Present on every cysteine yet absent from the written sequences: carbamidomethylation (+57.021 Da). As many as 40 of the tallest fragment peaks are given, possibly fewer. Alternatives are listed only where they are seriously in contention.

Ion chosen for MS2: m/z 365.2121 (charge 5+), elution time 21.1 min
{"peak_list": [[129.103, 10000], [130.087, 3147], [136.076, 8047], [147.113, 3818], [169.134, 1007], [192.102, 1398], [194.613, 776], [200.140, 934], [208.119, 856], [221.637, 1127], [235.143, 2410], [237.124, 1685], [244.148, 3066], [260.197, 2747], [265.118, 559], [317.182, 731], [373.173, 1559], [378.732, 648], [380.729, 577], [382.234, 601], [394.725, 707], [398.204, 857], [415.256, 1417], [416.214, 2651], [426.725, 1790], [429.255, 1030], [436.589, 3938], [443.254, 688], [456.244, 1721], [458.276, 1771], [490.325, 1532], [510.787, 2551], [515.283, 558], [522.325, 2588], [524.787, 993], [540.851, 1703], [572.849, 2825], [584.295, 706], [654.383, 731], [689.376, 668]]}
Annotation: 129.103 [y1-H2O+]; 130.087 [y1-NH3+]; 136.076 [Y immonium]; 147.113 [y1+]; 200.140 [b2+]; 237.124 [internal YT-CO]; 260.197 [y2+]; 265.118 [internal YT]; 382.234 [y10+++]; 398.204 [b4-H2O+]; 416.214 [b4+]; 436.589 [y11+++]; 456.244 [b12+++]; 458.276 [y8++]; 490.325 [y9-CH4SO++]; 515.283 [b5+]; 522.325 [y9++]; 540.851 [y10-CH4SO++]; 572.849 [y10++]; 654.383 [y11++]
Best match: AKDTVYTKGRVM[+15.9949]PVLK
Posterior probability: 99%
Alternative assignments: nothing close
Modifications: oxidation on M12; Calculated mass: 1821.0182 Da; Error: +3.2 ppm; Matched intensity: 68%; Backbone bonds with an ion: 9 of 15; Protein match: Beta-casein (CSN2, P05814); Protein positions: 104-119; Species: Homo sapiens; Measured neutral mass: 1821.024 Da

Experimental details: Species sampled: Homo sapiens. The study asks whether peptides from dietary cow's milk proteins pass into human breast milk. Breast milk from mothers drinking a cup of bovine milk daily was compared, in blinded assays, with milk from mothers on a strict dairy-free diet, using LC-MS/MS peptide identification alongside Western blot and ELISA. Sample details: material: breast milk. Proteolytic enzyme: trypsin. Method used for fragmentation: HCD.